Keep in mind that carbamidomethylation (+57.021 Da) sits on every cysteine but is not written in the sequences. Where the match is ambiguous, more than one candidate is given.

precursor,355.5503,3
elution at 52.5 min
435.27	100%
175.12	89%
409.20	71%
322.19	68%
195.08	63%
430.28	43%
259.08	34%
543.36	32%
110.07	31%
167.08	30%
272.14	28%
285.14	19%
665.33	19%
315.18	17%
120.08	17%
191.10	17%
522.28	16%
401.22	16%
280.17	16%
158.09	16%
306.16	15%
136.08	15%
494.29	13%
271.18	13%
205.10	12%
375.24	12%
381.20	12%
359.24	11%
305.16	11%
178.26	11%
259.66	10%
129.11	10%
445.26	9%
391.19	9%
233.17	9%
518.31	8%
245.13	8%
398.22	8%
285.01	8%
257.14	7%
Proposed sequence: RDHLLAALR
Chance of being right: 0.99
PTMs: none
Calculated mass: 1063.6251 Da
Precursor mass error: +3.8 ppm
Share of listed intensity explained: 52%
Backbone bonds with an ion: 6 of 8
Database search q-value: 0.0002
Observed mass: 1063.629 Da
Order not fixed by the main ion series: R1-D2, A7-L8
Ions assigned:
435.27	100% <int(HLLA)>
175.12	89% <y1>
409.20	71% <b3>
322.19	68% <n/a>
195.08	63% <n/a>
430.28	43% <y4>
259.08	34% <n/a>
543.36	32% <y5>
110.07	31% <imm H>
167.08	30% <n/a>
272.14	28% <b2>
285.14	19% <n/a>
665.33	19% <n/a>
315.18	17% <n/a>
120.08	17% <n/a>
191.10	17% <n/a>
522.28	16% <b4>
401.22	16% <n/a>
280.17	16% <n/a>
158.09	16% <y1-NH3>
306.16	15% <n/a>
136.08	15% <n/a>
494.29	13% <a4>
271.18	13% <y2-NH3>
205.10	12% <b3 2+>
375.24	12% <n/a>
381.20	12% <a3>
359.24	11% <y3>
305.16	11% <n/a>
178.26	11% <n/a>
259.66	10% <n/a>
129.11	10% <n/a>
445.26	9% <n/a>
391.19	9% <b3-H2O>
233.17	9% <n/a>
518.31	8% <n/a>
245.13	8% <n/a>
398.22	8% <n/a>
285.01	8% <n/a>
257.14	7% <n/a>

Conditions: Taxon: Rhizobium etli CFN 42. The sample: strain: CFN42; material: bacteroids from root nodules; setting: symbiosis with Phaseolus vulgaris; time: 18 days post-inoculation. Proteins were cut into peptides with trypsin. The spectra come from LTQ, and fragmentation was by HCD.